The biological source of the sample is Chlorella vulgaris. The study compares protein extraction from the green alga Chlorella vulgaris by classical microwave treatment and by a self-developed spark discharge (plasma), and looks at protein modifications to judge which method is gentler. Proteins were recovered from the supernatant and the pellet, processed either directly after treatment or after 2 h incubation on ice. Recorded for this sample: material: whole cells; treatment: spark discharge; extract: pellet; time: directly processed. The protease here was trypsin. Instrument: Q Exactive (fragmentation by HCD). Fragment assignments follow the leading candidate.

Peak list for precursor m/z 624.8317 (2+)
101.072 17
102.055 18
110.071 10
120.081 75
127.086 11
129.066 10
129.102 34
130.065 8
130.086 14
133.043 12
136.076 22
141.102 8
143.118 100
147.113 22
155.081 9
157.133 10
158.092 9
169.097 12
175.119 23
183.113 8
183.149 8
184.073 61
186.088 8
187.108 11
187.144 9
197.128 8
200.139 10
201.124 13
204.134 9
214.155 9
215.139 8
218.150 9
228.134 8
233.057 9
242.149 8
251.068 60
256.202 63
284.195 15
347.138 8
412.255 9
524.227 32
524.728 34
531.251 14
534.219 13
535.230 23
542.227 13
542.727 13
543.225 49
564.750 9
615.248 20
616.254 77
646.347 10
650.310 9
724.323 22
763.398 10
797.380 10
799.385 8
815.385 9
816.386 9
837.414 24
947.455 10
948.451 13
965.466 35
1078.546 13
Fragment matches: 175.119 y1 +R, 724.323 y6, 837.414 y7 +I, 965.466 y8 +Q, 1078.546 y9 +L, 284.195 b2 +(cam)-LL, 412.255 b3 +Q, 158.092 y1-NH3, 947.455 y8-H2O, 143.118 a1, 256.202 a2, 101.072 Imm-Q, 102.055 Imm-E, 120.081 Imm-F
Hits:
* (cam)-LLQISFEEGR (likely)
Measured neutral mass: 1247.649 Da